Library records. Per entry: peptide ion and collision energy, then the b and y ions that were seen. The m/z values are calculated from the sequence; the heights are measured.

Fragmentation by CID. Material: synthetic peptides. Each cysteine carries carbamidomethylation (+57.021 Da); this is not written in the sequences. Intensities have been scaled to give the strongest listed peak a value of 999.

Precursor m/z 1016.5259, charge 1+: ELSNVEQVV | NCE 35
(899.447,999) = b8|(800.378,185) = b7|(543.277,72) = b5|(672.320,61) = b6|(774.399,26) = y7
(687.367,20) = y6|(474.256,20) = y4|(573.324,11) = y5|(444.209,6) = b4|(345.213,6) = y3
(887.483,2) = y8|(330.166,1) = b3

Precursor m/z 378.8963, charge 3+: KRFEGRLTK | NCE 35
(287.687,999) = y5 2+|(503.793,606) = y8 2+|(494.788,302) = b8 2+|(561.314,199) = b4|(361.245,136) = y3
(147.113,58) = y1|(425.743,31) = y7 2+|(309.672,28) = b5 2+|(352.208,23) = y6 2+|(387.722,22) = b6 2+
(444.264,21) = b7 2+|(248.160,9) = y2|(574.367,8) = y5|(432.272,7) = b3|(281.161,7) = b4 2+
(618.336,5) = b5|(285.203,5) = b2|(850.478,3) = y7|(181.126,2) = y3 2+|(143.105,1) = b2 2+
(517.346,1) = y4

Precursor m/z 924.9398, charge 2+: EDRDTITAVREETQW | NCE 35
(802.905,999) = y13 2+|(860.418,620) = y14 2+|(822.895,300) = b14 2+|(1333.675,231) = y11|(708.342,155) = b12 2+
(516.205,145) = b4|(902.421,115) = b8|(1119.543,78) = y9|(1001.490,70) = b9|(848.390,69) = y6
(643.820,65) = b11 2+|(1448.702,52) = y12|(1018.495,47) = y8|(1232.627,43) = y10|(947.458,40) = y7
(758.866,34) = b13 2+|(401.178,31) = b3|(579.299,29) = b10 2+|(730.337,29) = b6|(692.289,20) = y5
(1157.591,12) = b10|(617.253,11) = b5|(434.203,8) = y3|(667.341,6) = y11 2+|(1286.634,5) = b11
(560.275,5) = y9 2+|(563.246,4) = y4|(333.156,3) = y2|(474.233,2) = y7 2+|(509.751,2) = y8 2+
(501.249,2) = b9 2+|(1516.724,2) = b13

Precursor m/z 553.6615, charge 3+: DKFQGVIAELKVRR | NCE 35
(708.428,999) = y12 2+|(634.893,209) = y11 2+|(542.353,165) = y9 2+|(570.864,136) = y10 2+|(336.237,52) = y5 2+
(742.933,48) = b13 2+|(492.819,40) = y8 2+|(391.198,35) = b3|(519.256,29) = b4|(244.129,29) = b2
(175.119,19) = y1|(671.468,17) = y5|(436.277,17) = y7 2+|(494.759,12) = b9 2+|(430.237,12) = b8 2+
(430.288,12) = y3|(675.346,10) = b6|(558.383,8) = y4|(576.278,8) = b5|(988.510,8) = b9
(788.430,8) = b7|(260.132,7) = b4 2+|(615.348,6) = b11 2+|(772.475,6) = y13 2+|(215.648,6) = y3 2+
(400.759,6) = y6 2+|(338.177,5) = b6 2+|(871.547,4) = y7|(331.220,4) = y2|(800.510,4) = y6
(859.467,3) = b8|(279.695,3) = y4 2+|(984.631,2) = y8|(1101.594,1) = b10|(1083.700,1) = y9
(166.114,1) = y2 2+|(1140.721,1) = y10|(196.102,1) = b3 2+|(1229.689,1) = b11

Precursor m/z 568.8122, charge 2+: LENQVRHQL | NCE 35
(447.749,999) = y7 2+|(503.265,952) = b8 2+|(512.270,802) = y8 2+|(877.464,453) = b7|(553.320,394) = y4
(439.236,280) = b7 2+|(243.134,225) = b2|(894.490,205) = y7|(740.405,192) = b6|(652.389,185) = y5
(485.235,174) = b4|(397.219,160) = y3|(780.448,93) = y6|(260.160,67) = y2|(357.177,36) = b3
(584.304,25) = b5|(326.698,19) = y5 2+|(1005.522,9) = b8|(370.706,8) = b6 2+|(277.164,7) = y4 2+

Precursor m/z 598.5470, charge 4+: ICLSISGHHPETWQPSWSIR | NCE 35
(823.891,999) = b14 2+|(549.596,942) = b14 3+|(745.399,500) = y6|(561.314,327) = y4|(373.203,267) = y6 2+
(759.862,262) = b13 2+|(760.032,262) = y19 3+|(610.958,183) = b16 3+|(375.235,109) = y3|(274.122,67) = b2
(915.933,63) = b16 2+|(648.346,62) = y5|(506.910,60) = b13 3+|(580.796,41) = y9 2+|(474.238,31) = b4
(503.250,27) = b9 2+|(387.206,23) = b3|(587.322,22) = b5|(739.690,21) = b19 3+|(281.161,16) = y4 2+
(706.689,16) = y18 3+|(530.272,16) = y8 2+|(554.271,13) = y13 3+|(1005.493,12) = b9|(437.233,11) = y7 2+
(672.984,11) = b17 3+|(573.278,9) = y14 3+|(288.203,9) = y2|(868.435,7) = b8|(674.354,6) = b6
(602.289,5) = y15 3+|(872.417,5) = b15 2+|(508.585,5) = y12 3+|(411.201,4) = b11 3+|(645.317,3) = y10 2+
(762.373,3) = y12 2+|(434.721,2) = b8 2+|(873.458,2) = y7|(175.119,2) = y1|(188.121,2) = y3 2+
(693.844,1) = y11 2+|(1332.636,1) = b12|(1052.489,1) = b18 2+|(1059.529,1) = y18 2+|(1059.537,1) = y8
(1231.589,1) = b11|(1008.973,1) = b17 2+

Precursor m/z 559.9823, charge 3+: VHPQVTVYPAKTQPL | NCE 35
(725.396,999) = b13 2+|(754.446,936) = y7|(377.727,763) = y7 2+|(462.751,562) = b8 2+|(761.430,455) = b7
(459.258,430) = y8 2+|(924.494,263) = b8|(229.155,174) = y2|(381.219,164) = b7 2+|(917.509,116) = y8
(721.406,90) = y13 2+|(511.277,87) = b9 2+|(657.393,50) = y6|(662.362,49) = b6|(331.685,39) = b6 2+
(329.200,39) = y6 2+|(508.792,28) = y9 2+|(458.261,28) = y4|(586.356,25) = y5|(357.213,23) = y3
(661.367,22) = b12 2+|(610.843,17) = b11 2+|(334.187,12) = b3|(237.135,12) = b2|(281.161,8) = b5 2+
(1016.578,8) = y9|(608.850,5) = y11 2+|(1092.584,2) = b10|(1021.547,2) = b9|(561.314,1) = b5
(1220.679,1) = b11

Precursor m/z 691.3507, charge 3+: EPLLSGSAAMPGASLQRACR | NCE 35
(810.391,999) = y16 2+|(766.875,889) = y15 2+|(558.291,163) = y10 2+|(738.364,138) = y14 2+|(659.329,129) = y12 2+
(623.811,124) = y11 2+|(866.933,90) = y17 2+|(923.475,55) = y18 2+|(453.271,16) = b4|(540.303,15) = b5
(562.288,11) = y4|(227.103,9) = b2|(755.393,7) = b8|(826.430,7) = b9|(406.187,6) = y3
(803.430,6) = y6|(509.764,6) = y9 2+|(597.324,5) = b6|(972.001,5) = y19 2+|(340.187,5) = b3
(481.253,5) = y8 2+|(445.735,4) = y7 2+|(869.451,4) = b18 2+|(949.467,3) = b19 2+|(890.463,3) = y7
(684.356,3) = b7|(957.471,2) = b10|(402.219,2) = y6 2+|(335.150,2) = y2|(1018.521,2) = y9
(281.648,1) = y4 2+|(1115.574,1) = y10|(1054.524,1) = b11|(961.500,1) = y8|(1111.545,1) = b12
(1269.614,1) = b14|(1532.742,1) = y15|(1182.582,1) = b13

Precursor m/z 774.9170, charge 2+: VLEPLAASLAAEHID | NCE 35
(1207.632,999) = y12|(604.320,957) = y12 2+|(668.841,504) = y13 2+|(926.458,421) = y9|(708.398,391) = b14 2+
(694.413,370) = b7|(655.305,324) = y6|(855.421,324) = y8|(584.267,318) = y5|(623.376,241) = b6
(965.567,236) = b10|(997.495,200) = y10|(651.856,190) = b13 2+|(1336.674,154) = y13|(894.529,152) = b9
(342.202,139) = b3|(513.230,104) = y4|(552.339,91) = b5|(384.188,86) = y3|(1165.646,67) = b12
(1036.604,66) = b11|(725.383,65) = y14 2+|(1302.705,57) = b13|(768.389,38) = y7|(1110.579,23) = y11
(247.129,22) = y2|(439.255,20) = b4|(781.445,15) = b8|(499.251,9) = y10 2+|(428.214,4) = y8 2+
(1449.758,2) = y14

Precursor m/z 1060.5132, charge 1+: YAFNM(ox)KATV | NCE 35
(842.387,999) = b7|(943.434,740) = b8|(771.349,450) = b6|(826.413,254) = y7|(643.254,142) = b5
(418.266,105) = y4|(679.344,96) = y6|(565.301,75) = y5|(496.219,34) = b4|(897.450,26) = y8
(382.176,4) = b3

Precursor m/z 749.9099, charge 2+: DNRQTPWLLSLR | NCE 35
(692.396,999) = y11 2+|(884.535,58) = y7|(1113.641,31) = y9|(985.583,23) = y8|(635.375,15) = y10 2+
(1124.585,15) = b9|(1324.701,12) = b11|(1011.501,11) = b8|(615.284,11) = b5|(488.319,10) = y4
(386.178,10) = b3|(375.235,9) = y3|(601.403,8) = y5|(898.417,7) = b7|(1211.617,5) = b10
(787.482,4) = y6|(606.312,3) = b10 2+|(514.237,3) = b4|(288.203,3) = y2|(506.254,3) = b8 2+
(662.854,3) = b11 2+|(562.796,2) = b9 2+|(712.337,1) = b6|(449.712,1) = b7 2+|(493.295,1) = y8 2+
(230.077,1) = b2|(442.771,1) = y7 2+|(356.672,1) = b6 2+|(557.324,1) = y9 2+|(394.245,1) = y6 2+